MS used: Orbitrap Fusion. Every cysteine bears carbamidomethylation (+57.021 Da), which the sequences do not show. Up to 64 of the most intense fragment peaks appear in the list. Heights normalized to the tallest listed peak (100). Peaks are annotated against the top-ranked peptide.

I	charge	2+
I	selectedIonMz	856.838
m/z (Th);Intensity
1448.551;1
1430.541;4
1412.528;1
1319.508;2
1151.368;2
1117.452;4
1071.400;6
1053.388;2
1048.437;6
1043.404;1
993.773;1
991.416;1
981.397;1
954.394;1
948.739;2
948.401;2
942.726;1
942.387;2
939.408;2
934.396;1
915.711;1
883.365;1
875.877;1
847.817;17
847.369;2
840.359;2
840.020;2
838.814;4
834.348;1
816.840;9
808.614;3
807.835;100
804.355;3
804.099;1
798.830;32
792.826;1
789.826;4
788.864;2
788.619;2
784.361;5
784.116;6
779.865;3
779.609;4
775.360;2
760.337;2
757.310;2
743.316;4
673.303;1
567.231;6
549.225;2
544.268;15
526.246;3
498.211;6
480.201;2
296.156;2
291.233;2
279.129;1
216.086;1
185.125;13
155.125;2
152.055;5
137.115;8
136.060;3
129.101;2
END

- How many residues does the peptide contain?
  It contains 15 residues.

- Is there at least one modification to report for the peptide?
  Yes, the following: a heavy SILAC label on R2, phosphorylation on S5 and a heavy SILAC label on R15.

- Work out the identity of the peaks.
  185.125 y1 +R(+10.01) | 544.268 y4 +PFD | 673.303 y5 +E | 760.337 y6 +S | 847.369 y7 +S | 934.396 y8 +S | 991.416 y9 +G | 1048.437 y10 +G | 296.156 b2 +ER(+10.01) | 498.211 b4 +SD | 526.246 y4-H2O | 743.316 y6-NH3 | 1117.452 y11-H3PO4 | 1319.508 y13-H3PO4 | 279.129 b2-NH3 | 480.201 b4-H2O | 567.231 b5-H3PO4 | 1071.400 b11-H3PO4 | 1151.368 b11-H2O | 1430.541 b14-H3PO4 | 807.835 p-H3PO4++ | 847.817 p-H2O++

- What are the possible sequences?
  ER(+10.01)SDS(+79.97)GGSSSEPFDR(+10.01) - 98%